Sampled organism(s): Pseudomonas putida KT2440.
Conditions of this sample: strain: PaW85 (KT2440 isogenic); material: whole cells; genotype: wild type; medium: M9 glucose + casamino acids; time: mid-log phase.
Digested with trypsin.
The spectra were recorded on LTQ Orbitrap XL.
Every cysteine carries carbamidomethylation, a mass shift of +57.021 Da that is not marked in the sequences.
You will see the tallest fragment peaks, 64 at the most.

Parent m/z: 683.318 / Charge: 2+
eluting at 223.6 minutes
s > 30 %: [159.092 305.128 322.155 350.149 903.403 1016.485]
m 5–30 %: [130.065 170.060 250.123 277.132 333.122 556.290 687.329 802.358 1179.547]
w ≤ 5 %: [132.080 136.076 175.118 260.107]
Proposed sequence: WYITDMFYAR (95%)
PTMs: none
Elemental formula: C66H88N14O16S
Monoisotopic mass: 1364.6223 Da
Share of listed intensity explained: 80%
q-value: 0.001
Protein's organism: Pseudomonas putida
Observed mass: 1364.621 Da
Order taken from the database: F7-A9
Labelled peaks:
immonium Y: 136.076
immonium W: 159.092
y1: 175.118
a2: 322.155
b2: 350.149
y4: 556.290
y5: 687.329
y6: 802.358
y7: 903.403
y8: 1016.485
y9: 1179.547